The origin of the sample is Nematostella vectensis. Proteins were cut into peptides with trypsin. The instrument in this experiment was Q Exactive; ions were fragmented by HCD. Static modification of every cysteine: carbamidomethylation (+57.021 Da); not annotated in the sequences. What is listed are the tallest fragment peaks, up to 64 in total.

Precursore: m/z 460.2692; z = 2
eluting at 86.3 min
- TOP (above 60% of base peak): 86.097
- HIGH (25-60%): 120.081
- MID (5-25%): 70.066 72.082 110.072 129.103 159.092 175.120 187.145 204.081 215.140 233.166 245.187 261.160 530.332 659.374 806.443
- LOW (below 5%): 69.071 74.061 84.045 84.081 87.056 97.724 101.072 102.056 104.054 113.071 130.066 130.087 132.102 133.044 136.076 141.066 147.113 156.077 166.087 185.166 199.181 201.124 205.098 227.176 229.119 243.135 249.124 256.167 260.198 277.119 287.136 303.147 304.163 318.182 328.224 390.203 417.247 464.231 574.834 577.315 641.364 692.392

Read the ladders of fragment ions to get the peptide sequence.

The precursor at m/z 460.2692 with charge 2+ has a neutral mass of 918.524 Da.

Reading from the C-terminal end, the y series starts at water plus a proton (19.018):
y1 175.120: +156.102 = R
y2 304.163: +129.043 = E
y3 417.247: +113.084 = L/I
y4 530.332: +113.085 = L/I
y5 659.374: +129.042 = E
y6 806.443: +147.069 = F
Subtract the last y ion from the whole peptide (MH+): 113.09 = L/I

b ladder from the N-terminus, baseline proton = 1.007:
b2 261.160: +260.153 = possibly F + L/I (order not shown)
b3 390.203: +129.043 = E

Matched to IFEIIER, 918.517 Da calc. The mass differences alone cannot distinguish L from I.

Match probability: 0.99
Fragment matches: imm E-H2O at 84.045, imm L/I at 86.097, imm E at 102.056, imm F at 120.081, y1+ at 175.120, II-CO internal at 199.181, EI-CO internal at 215.140, II internal at 227.176, a2+ at 233.166, EI internal at 243.135, FE-CO internal at 249.124, b2+ at 261.160, FE internal at 277.119, y2-NH3+ at 287.136, y2+ at 304.163, b3+ at 390.203, y3+ at 417.247, y4+ at 530.332, y5-H2O+ at 641.364, y5+ at 659.374, y6+ at 806.443